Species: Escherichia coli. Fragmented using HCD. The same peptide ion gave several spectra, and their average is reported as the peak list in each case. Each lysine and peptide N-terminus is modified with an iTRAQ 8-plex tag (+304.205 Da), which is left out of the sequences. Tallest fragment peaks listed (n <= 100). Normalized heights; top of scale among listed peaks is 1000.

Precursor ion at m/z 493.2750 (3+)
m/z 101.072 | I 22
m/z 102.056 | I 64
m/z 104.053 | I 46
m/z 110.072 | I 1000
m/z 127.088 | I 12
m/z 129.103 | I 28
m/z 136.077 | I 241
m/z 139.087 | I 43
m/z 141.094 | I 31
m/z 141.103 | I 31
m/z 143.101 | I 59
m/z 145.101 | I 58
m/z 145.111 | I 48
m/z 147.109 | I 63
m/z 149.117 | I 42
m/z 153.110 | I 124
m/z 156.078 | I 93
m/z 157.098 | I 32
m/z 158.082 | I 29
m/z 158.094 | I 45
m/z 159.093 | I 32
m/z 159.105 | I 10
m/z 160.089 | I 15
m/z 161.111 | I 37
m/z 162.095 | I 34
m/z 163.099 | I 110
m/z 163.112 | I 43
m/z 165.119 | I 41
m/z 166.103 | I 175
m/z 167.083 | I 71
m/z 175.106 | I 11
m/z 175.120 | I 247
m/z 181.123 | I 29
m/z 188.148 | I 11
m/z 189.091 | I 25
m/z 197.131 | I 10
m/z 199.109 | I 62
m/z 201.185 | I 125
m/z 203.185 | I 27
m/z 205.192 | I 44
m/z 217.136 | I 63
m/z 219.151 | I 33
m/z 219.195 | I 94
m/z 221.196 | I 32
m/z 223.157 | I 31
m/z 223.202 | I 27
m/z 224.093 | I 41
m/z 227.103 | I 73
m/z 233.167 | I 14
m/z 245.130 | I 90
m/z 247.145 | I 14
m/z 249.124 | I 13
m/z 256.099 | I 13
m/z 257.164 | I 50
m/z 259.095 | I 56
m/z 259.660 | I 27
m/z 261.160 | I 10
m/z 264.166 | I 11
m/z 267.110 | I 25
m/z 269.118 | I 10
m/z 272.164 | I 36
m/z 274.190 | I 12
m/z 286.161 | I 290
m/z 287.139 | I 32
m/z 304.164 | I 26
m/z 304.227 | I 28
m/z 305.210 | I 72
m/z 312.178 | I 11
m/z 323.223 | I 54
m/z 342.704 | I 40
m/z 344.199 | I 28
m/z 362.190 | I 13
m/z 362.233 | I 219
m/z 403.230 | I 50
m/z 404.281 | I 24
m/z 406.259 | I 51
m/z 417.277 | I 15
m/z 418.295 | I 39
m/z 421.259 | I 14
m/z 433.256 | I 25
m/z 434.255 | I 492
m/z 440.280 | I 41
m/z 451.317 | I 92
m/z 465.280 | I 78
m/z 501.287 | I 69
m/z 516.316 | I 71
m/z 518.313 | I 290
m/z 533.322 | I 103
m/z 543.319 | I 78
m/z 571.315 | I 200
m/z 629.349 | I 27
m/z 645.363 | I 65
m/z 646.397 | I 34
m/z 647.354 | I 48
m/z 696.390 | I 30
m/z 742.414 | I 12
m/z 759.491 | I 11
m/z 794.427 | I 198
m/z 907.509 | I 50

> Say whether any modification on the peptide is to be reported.
No, none.

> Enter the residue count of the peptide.
Length: 9 residues.

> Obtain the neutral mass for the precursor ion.
The expression (m/z − 1.00728) × 3 evaluates to 1476.803 Da.

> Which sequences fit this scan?
EHIFEPFVR
P(correct): 0.99

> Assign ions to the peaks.
y1: 175.120
y2: 274.190
y3: 421.259
y4: 518.313
y4²⁺: 259.660
y5: 647.354
y6: 794.427
y7: 907.509
b1: 434.255
b2: 571.315
b2²⁺: 286.161
b3²⁺: 342.704
y1-NH3: 158.094
y2-NH3: 257.164
y4-NH3: 501.287
y5-H2O: 629.349
a1: 406.259
a2: 543.319
int EP-CO: 199.109
int PF-CO: 217.136
int FV-CO: 219.151
int EP: 227.103
int IF-CO: 233.167
int PF: 245.130
int FV: 247.145
int IF: 261.160
int PFV: 344.199
imm E: 102.056
imm H: 110.072
tag ion: 305.210

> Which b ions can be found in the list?
b1, b2 and b3.

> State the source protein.
Sensor protein RstB (rstB, P18392), residues 367 to 375.